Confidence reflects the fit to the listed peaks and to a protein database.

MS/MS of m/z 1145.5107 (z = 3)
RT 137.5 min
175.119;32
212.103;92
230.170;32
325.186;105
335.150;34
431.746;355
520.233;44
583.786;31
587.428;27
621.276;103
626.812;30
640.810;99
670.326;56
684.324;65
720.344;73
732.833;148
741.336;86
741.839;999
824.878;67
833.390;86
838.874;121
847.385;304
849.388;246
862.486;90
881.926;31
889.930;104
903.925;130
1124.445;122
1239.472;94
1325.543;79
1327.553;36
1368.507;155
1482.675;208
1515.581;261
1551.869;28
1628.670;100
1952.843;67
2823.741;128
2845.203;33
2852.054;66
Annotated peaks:
175.119,y1
335.150,y2
520.233,y4
621.276,y5
720.344,y6
849.388,y7
1124.445,y9
1239.472,y10
1368.507,y11
1515.581,y12
1628.670,y13
1952.843,y16
587.428,b1
862.486,b3
431.746,b3^2
583.786,b6^2
640.810,b7^2
684.324,b8^2
1482.675,b9
741.839,b9^2
847.385,b11^2
903.925,b12^2
732.833,b9-H2O^2
838.874,b11-NH3^2
212.103,int PN
325.186,int PNL
230.170,whole tag
Interpretation: (tmt)-K(tmt)C(cam)DC(cam)SGNSDPNLIFEDC(cam)DEVTGQC(cam)R
Posterior probability: 99%
Chemical formula: C132[13C]8H222N38[15N]2O52S4; Monoisotopic mass: 3433.5049 Da; Precursor mass error: +1.6 ppm; Bonds covered: 18 of 24; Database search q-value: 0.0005; Taxon: Homo sapiens; Observed mass: 3433.510 Da; Order not shown by the fragments: C2-D3, C4-G6, P10-N11, C17-D18, G22-Q23

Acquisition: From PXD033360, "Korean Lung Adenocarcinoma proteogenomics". This sample is of Homo sapiens origin. The sample: material: lung tissue; clinical group: never-smoker lung adenocarcinoma without EGFR or ALK alteration; extract: tryptic peptides, high-pH reversed-phase fraction, global proteome; fraction: 23. Protease: trypsin. These are HCD spectra acquired on Q Exactive.